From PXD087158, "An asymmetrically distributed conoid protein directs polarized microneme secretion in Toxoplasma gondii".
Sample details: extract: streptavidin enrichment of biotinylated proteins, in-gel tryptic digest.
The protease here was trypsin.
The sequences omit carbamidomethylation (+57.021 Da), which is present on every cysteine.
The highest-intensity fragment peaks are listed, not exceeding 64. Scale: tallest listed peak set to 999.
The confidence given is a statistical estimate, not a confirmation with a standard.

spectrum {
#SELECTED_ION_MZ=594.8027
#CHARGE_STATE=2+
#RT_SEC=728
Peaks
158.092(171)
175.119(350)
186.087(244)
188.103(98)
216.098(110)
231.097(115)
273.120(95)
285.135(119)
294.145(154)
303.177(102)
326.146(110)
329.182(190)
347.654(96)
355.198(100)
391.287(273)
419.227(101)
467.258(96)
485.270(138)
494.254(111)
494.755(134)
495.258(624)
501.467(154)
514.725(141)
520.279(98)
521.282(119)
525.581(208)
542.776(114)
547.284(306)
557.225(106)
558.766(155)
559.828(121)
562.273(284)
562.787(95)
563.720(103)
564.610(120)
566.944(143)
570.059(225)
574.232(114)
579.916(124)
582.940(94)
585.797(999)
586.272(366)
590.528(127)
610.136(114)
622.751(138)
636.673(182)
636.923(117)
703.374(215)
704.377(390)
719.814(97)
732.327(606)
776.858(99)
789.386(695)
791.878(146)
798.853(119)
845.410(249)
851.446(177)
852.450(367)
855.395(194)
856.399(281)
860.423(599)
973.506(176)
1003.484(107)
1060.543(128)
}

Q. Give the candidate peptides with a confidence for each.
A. QSLAGGQTAAER
Confidence: 99%
Competing matches: n/a

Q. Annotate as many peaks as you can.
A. prec-H2O++ at 585.797; y8 at 789.386; y9 at 860.423; y1 at 175.119; y5 at 547.284; internal AGG at 186.087; b3 at 329.182; y10 at 973.506; y1-NH3 at 158.092; y11 at 1060.543; b2 at 216.098; a2 at 188.103

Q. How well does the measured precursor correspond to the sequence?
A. The m/z should be 594.8020 in theory, so the error is +1.2 ppm.